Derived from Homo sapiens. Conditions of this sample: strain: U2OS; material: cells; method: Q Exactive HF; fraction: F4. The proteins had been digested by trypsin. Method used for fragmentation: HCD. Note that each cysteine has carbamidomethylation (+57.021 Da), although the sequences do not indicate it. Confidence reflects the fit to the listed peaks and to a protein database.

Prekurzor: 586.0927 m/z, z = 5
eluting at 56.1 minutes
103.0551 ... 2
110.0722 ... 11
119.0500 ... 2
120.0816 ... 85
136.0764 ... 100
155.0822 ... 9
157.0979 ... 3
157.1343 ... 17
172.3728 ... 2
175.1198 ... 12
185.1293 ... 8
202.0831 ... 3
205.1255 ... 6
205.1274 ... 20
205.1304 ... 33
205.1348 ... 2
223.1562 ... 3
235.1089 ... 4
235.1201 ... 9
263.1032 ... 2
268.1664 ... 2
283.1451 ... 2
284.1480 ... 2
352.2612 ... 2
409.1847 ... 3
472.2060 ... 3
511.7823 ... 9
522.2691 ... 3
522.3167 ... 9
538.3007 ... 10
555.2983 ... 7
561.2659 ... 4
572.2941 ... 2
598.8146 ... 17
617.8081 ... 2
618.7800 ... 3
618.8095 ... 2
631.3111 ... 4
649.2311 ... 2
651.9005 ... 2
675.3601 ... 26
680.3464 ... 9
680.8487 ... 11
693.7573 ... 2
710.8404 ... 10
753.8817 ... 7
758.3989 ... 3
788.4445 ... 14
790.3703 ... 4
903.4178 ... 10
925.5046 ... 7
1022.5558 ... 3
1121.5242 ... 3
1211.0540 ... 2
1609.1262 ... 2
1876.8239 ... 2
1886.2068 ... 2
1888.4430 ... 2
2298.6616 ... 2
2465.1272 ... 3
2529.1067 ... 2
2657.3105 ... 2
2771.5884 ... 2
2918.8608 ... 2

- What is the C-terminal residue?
  Arginine, i.e. R.

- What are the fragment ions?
  imm. Y = 136.0764, imm. F = 120.0816, y5 = 675.3601, a2 = 157.1343, y10++ = 598.8146, y6 = 788.4445, y1 = 175.1198, y11++ isotope = 680.8487, imm. H = 110.0722, b13++ = 710.8404, y4 = 538.3007, internal PH = 235.1201, y8++ = 511.7823, y11++ = 680.3464, b2 = 185.1293, y9++ = 555.2983, y12++ = 753.8817, y7 = 925.5046, b10++ = 561.2659, internal SF = 235.1089, internal PSFLAD = 631.3111, b7 = 790.3703, b10 = 1121.5242, y8 = 1022.5558, internal SSPH = 409.1847, internal DF = 263.1032, b11++ = 617.8081, internal PHLHS = 572.2941

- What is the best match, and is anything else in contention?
  ALPHSHM[Oxidation]PSFLADFYSSPHLHSLYR
Match confidence: confident, 99%
Alternative assignments: none found